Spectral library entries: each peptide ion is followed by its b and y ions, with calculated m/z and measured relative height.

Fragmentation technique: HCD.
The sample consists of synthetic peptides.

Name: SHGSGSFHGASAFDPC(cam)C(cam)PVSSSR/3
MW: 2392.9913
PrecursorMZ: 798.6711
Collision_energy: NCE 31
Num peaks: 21
175.12 15 y1
225.10 61 b2
262.15 7 y2
282.12 8 b3
427.68 16 b9++
436.22 14 y4
463.20 21 b10++
506.72 19 b11++
525.23 26 y9++
535.28 7 y5
542.23 11 b12++
632.34 60 y6
660.27 8 b7
673.28 25 b14++
792.37 24 y7
952.40 18 y8
1049.45 100 y9
1085.46 11 y21++
1164.48 7 y10
1311.55 12 y11
1345.56 18 b14

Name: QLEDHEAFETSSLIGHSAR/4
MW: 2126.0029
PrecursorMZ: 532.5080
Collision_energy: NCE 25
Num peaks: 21
235.63 4 y4++
242.15 4 b2
264.14 12 y5++
320.68 17 y6++
377.22 6 y7++
420.74 26 y8++
435.56 6 y12+++
464.25 48 y9++
470.25 15 y4
514.78 100 y10++
527.27 81 y5
579.30 58 y11++
586.28 8 y16+++
623.28 25 b5
629.29 33 y17+++
640.35 36 y6
652.83 35 y12++
666.99 15 y18+++
688.35 28 y13++
752.87 7 y14++
840.47 6 y8

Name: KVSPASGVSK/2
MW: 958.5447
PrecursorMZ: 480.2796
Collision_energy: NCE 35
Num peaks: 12
147.11 26 y1
228.17 14 b2
234.14 19 y2
315.20 5 b3
323.18 8 y7++
390.23 5 y4
477.27 8 y5
627.35 5 b7
645.36 44 y7
726.41 4 b8
732.39 100 y8
831.46 34 y9

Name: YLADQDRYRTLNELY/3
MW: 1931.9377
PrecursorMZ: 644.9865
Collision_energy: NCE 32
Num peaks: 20
182.08 35 y1
277.15 11 b2
295.17 5 y2
348.19 1 b3
463.22 1 b4
591.28 1 b5
591.29 1 b9++
614.33 6 y9++
641.81 1 b10++
671.84 1 y10++
698.35 1 b11++
706.30 1 b6
735.87 13 y11++
755.38 11 b12++
793.38 6 y12++
819.90 100 b13++
828.90 72 y13++
876.44 18 b14++
885.44 17 y14++
1071.55 1 y8